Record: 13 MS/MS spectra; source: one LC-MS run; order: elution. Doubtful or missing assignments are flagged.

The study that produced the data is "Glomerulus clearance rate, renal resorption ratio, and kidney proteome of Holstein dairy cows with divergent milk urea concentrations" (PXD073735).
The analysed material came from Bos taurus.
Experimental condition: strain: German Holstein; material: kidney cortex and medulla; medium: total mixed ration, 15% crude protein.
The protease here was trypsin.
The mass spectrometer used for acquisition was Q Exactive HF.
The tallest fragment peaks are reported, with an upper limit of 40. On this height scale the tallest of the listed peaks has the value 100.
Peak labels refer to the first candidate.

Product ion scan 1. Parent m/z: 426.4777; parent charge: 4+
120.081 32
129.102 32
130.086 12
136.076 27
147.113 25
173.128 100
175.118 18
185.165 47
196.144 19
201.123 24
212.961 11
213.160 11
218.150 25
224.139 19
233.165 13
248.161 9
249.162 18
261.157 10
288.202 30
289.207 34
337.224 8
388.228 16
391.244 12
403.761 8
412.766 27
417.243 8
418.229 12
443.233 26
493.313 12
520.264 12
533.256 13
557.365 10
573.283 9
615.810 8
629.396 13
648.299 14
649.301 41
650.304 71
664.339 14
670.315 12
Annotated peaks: 147.113: y1 +K; 218.150: y2 +A; 418.229: y4 +AE; 533.256: y5 +N(deam); 670.315: y6 +H; 615.810: y12^2+; 664.339: y13^2+ +P; 443.233: y13^3+; 213.160: b2 +VI; 129.102: y1-H2O; 130.086: y1-NH3; 201.123: y2-NH3; 185.165: a2; 136.076: imm Y
Top candidate: VIYPGHGPVIHN(deam)AEAK
Probability correct: 99%
Lower-ranked matches: n/a
Error: -1.3 ppm
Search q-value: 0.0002
Precursor neutral mass: 1701.882 Da

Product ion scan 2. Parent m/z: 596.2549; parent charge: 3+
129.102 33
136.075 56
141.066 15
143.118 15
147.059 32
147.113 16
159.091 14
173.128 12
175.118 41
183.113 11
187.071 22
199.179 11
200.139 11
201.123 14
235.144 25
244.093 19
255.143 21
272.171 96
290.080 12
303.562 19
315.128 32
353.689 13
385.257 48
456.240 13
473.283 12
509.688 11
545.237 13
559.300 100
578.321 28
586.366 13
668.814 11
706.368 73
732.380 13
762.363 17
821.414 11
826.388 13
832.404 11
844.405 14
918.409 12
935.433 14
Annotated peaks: 175.118: y1 +R; 272.171: y2 +P; 385.257: y3 +I; 559.300: y4 +C(pam); 706.368: y5 +F; 353.689: y5^2+; 935.433: y7 +NN(deam); 187.071: b2 +AD; 315.128: b3 +Q; 255.143: y2-NH3; 918.409: y7-NH3; 545.237: b5-H2O; 244.093: internal DQ; 290.080: internal C(pam)D
Top candidate: ADQFTC(pam)DNN(deam)FC(pam)IPR
Probability correct: 60%
Lower-ranked matches: ADQFTC(pam)DN(deam)NFC(pam)IPR - 35%
The site of the modification is ambiguous.
Precursor neutral mass: 1785.743 Da

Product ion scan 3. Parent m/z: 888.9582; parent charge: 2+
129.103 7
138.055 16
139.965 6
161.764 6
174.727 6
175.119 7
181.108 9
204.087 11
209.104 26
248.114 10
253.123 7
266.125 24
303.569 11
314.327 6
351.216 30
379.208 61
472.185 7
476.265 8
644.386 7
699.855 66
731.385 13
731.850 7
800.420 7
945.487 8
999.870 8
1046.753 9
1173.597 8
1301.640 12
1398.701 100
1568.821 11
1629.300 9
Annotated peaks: 175.119: y1 +R; 731.385: y7; 1301.640: y13; 1398.701: y14 +P; 699.855: y14^2+; 1568.821: y16 +GL; 209.104: b2 +HA; 266.125: b3 +G; 379.208: b4 +L; 476.265: b5 +P; 248.114: b3-H2O; 181.108: a2; 351.216: a4
Top candidate: HAGLPPLGSTDSMALGPR
Probability correct: 90%
Lower-ranked matches: n/a
Error: +1.7 ppm
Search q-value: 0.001
Precursor neutral mass: 1775.902 Da

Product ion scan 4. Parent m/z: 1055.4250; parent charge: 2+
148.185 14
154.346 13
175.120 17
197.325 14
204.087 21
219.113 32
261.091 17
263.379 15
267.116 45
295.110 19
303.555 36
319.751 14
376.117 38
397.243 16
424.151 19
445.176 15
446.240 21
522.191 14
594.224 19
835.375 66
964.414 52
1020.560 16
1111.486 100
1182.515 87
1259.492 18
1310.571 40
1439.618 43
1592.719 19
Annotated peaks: 175.120: y1 +R; 446.240: y4 +AAE; 835.375: y7 +SC(pam)Q; 964.414: y8 +E; 1111.486: y9 +F; 1182.515: y10 +A; 1310.571: y11 +Q; 1439.618: y12 +E; 295.110: b2 +YM; 424.151: b3 +E; 267.116: a2; 219.113: internal AF; 261.091: internal ME; 376.117: internal MED
Top candidate: YMEDMEQAFESC(pam)QAAER with an M+1 precursor
Probability correct: 99%
Lower-ranked matches: n/a
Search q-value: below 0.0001
Precursor neutral mass: 2108.835 Da (M+1 peak)

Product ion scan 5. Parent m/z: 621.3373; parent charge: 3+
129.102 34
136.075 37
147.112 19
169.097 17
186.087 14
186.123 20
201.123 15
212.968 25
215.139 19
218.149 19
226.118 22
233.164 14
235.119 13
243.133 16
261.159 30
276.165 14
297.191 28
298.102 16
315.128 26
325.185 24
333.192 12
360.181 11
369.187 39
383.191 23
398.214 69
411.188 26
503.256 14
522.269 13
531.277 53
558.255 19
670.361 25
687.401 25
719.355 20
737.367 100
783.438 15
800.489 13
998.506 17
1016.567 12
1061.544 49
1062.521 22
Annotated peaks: 503.256: y4; 737.367: y6 +PH; 369.187: y6^2+; 1061.544: y10; 531.277: y10^2+; 186.087: b2 +QG; 315.128: b3 +E; 398.214: y3-H2O; 719.355: y6-H2O; 360.181: y6-H2O^2+; 522.269: y10-H2O^2+; 298.102: b3-NH3; 411.188: b4-NH3; 558.255: b5-NH3; 783.438: b7-H2O; 169.097: internal PA; 215.139: internal EI-CO; 226.118: internal PAG; 233.164: internal IF-CO; 235.119: internal PH; 243.133: internal EI; 261.159: internal IF; 325.185: internal PAGV
Top candidate: QGEIFLLPAGVPHSP(ox)QR
Probability correct: 35%
Lower-ranked matches: n/a
Precursor neutral mass: 1860.990 Da

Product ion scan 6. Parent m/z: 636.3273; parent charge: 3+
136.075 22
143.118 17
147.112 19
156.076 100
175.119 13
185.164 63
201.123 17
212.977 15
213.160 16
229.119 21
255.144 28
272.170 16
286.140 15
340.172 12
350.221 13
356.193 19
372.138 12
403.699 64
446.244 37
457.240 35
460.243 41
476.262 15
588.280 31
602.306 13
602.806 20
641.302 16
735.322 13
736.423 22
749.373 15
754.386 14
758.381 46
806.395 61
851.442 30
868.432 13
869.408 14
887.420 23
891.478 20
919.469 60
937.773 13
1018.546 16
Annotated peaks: 147.112: y1 +K; 736.423: y6; 851.442: y7 +D; 641.302: b5; 754.386: b6 +L; 868.432: b7 +N
Top candidate: LNEHFLNTSDFLDTIK
Probability correct: 85%
Lower-ranked matches: n/a
Error: +6.7 ppm
Precursor neutral mass: 1905.960 Da

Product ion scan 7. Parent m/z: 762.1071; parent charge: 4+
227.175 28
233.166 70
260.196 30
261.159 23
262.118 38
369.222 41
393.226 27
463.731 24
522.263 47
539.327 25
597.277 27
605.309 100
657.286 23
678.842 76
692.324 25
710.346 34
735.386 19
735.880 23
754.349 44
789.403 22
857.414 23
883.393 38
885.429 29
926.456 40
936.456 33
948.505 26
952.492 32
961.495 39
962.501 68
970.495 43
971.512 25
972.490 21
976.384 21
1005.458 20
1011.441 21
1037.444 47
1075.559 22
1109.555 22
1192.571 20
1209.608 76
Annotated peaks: 789.403: y7; 926.456: y8 +H; 463.731: y8^2+; 1209.608: y11 +PSV; 605.309: y11^2+; 678.842: y12^2+ +F; 735.386: y13^2+ +L; 885.429: y16^2+ +DGQ; 262.118: b3 +GGF; 976.384: b10; 1192.571: y11-NH3; 735.880: y13^2+ iso1
Top candidate: GGFLGEDQGDVAEDGQLFPSVHC(pam)AVQAAR with an M+1 precursor
Probability correct: 80%
Lower-ranked matches: GGFLGEDQ(deam)GDVAEDGQLFPSVHC(pam)AVQAAR - 5%
The extra dalton could be deamidation or an isotope peak.
Precursor neutral mass: 3044.399 Da (M+1 peak)

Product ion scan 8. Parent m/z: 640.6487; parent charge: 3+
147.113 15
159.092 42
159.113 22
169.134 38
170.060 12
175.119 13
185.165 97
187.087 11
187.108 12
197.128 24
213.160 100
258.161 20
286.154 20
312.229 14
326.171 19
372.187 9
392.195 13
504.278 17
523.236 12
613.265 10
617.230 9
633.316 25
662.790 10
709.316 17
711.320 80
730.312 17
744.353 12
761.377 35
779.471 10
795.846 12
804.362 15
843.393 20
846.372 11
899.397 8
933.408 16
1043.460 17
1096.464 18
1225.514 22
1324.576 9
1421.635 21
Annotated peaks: 147.113: y1 +K; 392.195: y3 +NM; 523.236: y4 +M; 709.316: y5 +W; 846.372: y6 +H; 933.408: y7 +S; 1096.464: y8 +Y; 1225.514: y9 +E; 613.265: y9^2+; 1324.576: y10 +V; 662.790: y10^2+; 1421.635: y11 +P; 711.320: y11^2+; 804.362: y12^2+ +W; 213.160: b2 +VL; 312.229: b3 +V; 795.846: y12-NH3^2+; 185.165: a2; 169.134: internal PV-CO; 197.128: internal PV; 258.161: internal VW-CO; 286.154: internal VW; 326.171: internal PVE; 159.092: imm W
Top candidate: VLVWPVEYSHWMNMK with an M+1 precursor
Probability correct: 99%
Lower-ranked matches: n/a
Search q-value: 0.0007
Precursor neutral mass: 1918.924 Da (M+1 peak)

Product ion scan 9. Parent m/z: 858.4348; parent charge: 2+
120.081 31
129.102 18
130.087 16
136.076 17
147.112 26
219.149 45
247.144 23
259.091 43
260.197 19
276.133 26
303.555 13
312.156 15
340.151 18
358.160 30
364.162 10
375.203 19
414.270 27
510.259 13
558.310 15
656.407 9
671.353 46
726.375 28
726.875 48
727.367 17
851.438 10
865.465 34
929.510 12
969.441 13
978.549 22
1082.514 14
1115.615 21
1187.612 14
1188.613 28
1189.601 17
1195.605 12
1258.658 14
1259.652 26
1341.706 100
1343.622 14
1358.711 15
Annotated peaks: 147.112: y1 +K; 260.197: y2 +L; 414.270: y4 +GP; 656.407: y6 +LQ(deam); 929.510: y8 +SW; 1188.613: y10 +MQ; 1259.652: y11 +A; 1358.711: y12 +V; 259.091: b2 +EE; 358.160: b3 +V; 129.102: y1-H2O; 130.087: y1-NH3; 1341.706: y12-NH3; 671.353: y12-NH3^2+; 340.151: b3-H2O; 510.259: b5-H2O
Top candidate: EEVVAMQSWLQ(deam)GPLK
Probability correct: 98%
Lower-ranked matches: n/a
Error: -2.9 ppm
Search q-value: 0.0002
Precursor neutral mass: 1714.855 Da

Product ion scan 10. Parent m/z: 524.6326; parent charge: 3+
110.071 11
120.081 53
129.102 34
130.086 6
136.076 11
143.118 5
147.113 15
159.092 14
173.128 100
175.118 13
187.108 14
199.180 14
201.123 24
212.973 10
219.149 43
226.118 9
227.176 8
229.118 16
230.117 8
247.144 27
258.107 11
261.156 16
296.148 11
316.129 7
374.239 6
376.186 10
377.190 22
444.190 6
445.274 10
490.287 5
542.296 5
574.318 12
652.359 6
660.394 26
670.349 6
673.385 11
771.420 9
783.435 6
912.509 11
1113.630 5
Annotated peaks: 147.113: y1 +K; 490.287: y4 +ETL; 660.394: y6 +GL; 227.176: b2 +LL; 542.296: b4 +WE; 670.349: b5 +Q; 783.435: b6 +L; 129.102: y1-H2O; 130.086: y1-NH3; 771.420: y7-NH3; 199.180: a2; 159.092: imm W
Top candidate: LLWEQLQGLETLK with an M+1 precursor
Probability correct: 99%
Lower-ranked matches: n/a
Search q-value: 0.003
Precursor neutral mass: 1570.876 Da (M+1 peak)

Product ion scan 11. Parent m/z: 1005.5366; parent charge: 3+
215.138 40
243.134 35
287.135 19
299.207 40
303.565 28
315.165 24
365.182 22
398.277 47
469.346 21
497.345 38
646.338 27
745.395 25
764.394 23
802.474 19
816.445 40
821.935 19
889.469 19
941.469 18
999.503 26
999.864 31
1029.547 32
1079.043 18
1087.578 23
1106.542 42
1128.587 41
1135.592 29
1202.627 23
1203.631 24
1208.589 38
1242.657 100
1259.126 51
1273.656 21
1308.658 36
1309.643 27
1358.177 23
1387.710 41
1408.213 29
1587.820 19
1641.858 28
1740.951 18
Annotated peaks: 646.338: y5; 745.395: y6 +V; 816.445: y7 +A; 1202.627: y10 +SWI; 1273.656: y11 +A; 1387.710: y12 +N; 1587.820: y14 +TV; 1106.542: y20^2+; 1208.589: y22^2+ +GF; 1259.126: y23^2+ +T; 1308.658: y24^2+ +V; 1358.177: y25^2+ +V; 299.207: b3 +KAV; 398.277: b4 +V; 497.345: b5 +V; 802.474: b8 +TGF; 764.394: b15^2+; 315.165: y5-NH3^2+; 941.469: b19-NH3^2+; 469.346: a5; 999.503: precursor-NH3^3+; 1203.631: y10 iso1
Top candidate: KAVVVTGFGPFGEHTVNASWIAVQELEK with an M+1 precursor
Probability correct: 90%
Lower-ranked matches: n/a
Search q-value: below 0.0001
Precursor neutral mass: 3013.588 Da (M+1 peak)

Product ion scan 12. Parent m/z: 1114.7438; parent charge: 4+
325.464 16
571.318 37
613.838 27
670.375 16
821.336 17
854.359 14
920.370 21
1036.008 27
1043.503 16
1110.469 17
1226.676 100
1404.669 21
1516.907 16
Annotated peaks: 571.318: y5; 1226.676: y11; 613.838: y11^2+; 670.375: y12^2+ +I; 920.370: b7
Top candidate: TM(ox)GHQWYWSYEYTDYEDLSFDSYMIPTSELKPGELR with an M+2 precursor
Probability correct: 45%
Lower-ranked matches: TMGHQW(ox)YWSYEYTDYEDLSFDSYMIPTSELKPGELR with an M+2 precursor - 5%; TMGHQWYWSYEYTDYEDLSFDSYM(ox)IPTSELKPGELR with an M+2 precursor - 5%
The site of the modification is ambiguous.
Precursor neutral mass: 4454.946 Da (M+2 peak)

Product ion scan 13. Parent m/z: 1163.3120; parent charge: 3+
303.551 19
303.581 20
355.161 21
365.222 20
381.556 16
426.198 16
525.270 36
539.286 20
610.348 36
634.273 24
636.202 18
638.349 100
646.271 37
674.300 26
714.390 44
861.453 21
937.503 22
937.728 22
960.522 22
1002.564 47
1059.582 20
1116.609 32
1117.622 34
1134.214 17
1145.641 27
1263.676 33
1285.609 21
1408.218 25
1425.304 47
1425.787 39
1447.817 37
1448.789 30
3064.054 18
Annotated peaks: 714.390: y6; 861.453: y7 +F; 960.522: y8 +V; 1059.582: y9 +V; 1116.609: y10 +G; 1263.676: y11 +F; 1447.817: y13 +AL; 1425.304: y28^2+; 539.286: b6; 638.349: b7 +V; 1002.564: b11; 355.161: internal PAGE; 426.198: internal PAGEA; 1117.622: y10 iso1
Top candidate: IPAGEAVPGPLPLGVSVIDASVALFGVVFPHVSFK with an M+1 precursor
Probability correct: 90%
Lower-ranked matches: n/a
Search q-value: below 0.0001
Precursor neutral mass: 3486.914 Da (M+1 peak)